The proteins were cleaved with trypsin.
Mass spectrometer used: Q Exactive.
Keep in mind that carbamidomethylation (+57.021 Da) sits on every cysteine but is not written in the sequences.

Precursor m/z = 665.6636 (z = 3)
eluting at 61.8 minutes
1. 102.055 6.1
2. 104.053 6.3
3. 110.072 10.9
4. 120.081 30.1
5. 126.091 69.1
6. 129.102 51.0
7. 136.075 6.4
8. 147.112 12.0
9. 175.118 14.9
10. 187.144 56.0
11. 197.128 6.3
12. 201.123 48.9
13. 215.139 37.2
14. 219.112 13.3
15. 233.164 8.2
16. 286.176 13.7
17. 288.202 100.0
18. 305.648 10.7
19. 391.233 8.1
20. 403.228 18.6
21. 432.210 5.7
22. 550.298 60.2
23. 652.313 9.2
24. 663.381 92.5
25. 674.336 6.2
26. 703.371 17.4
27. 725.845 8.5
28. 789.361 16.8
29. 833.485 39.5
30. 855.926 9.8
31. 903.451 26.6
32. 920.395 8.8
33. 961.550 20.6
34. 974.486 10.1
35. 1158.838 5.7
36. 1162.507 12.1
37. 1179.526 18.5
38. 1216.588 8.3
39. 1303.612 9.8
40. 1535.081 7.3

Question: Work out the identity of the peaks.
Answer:
* 175.118 = y1 +R
* 288.202 = y2 +L
* 403.228 = y3 +D
* 550.298 = y4 +F
* 663.381 = y5 +L
* 833.485 = y6 +K(ac)
* 961.550 = y7 +Q
* 725.845 = y11^2+
* 432.210 = b4
* 674.336 = b6 +LE
* 789.361 = b7 +D
* 920.395 = b8 +M
* 1162.507 = b10 +NQ
* 102.055 = Imm-E
* 104.053 = Imm-M
* 120.081 = Imm-F
* 126.091 = Imm-K(ac)-17

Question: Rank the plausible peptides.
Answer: SSKELEDMNQK(ac)LFDLR (prob. 99%)

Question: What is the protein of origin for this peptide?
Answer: Troponin I, fast skeletal muscle (Tnni2, P13412), residues 89 to 104.

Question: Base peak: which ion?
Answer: mz=288.202; ion=y2; description=the last 2 residues (LR), charge 1+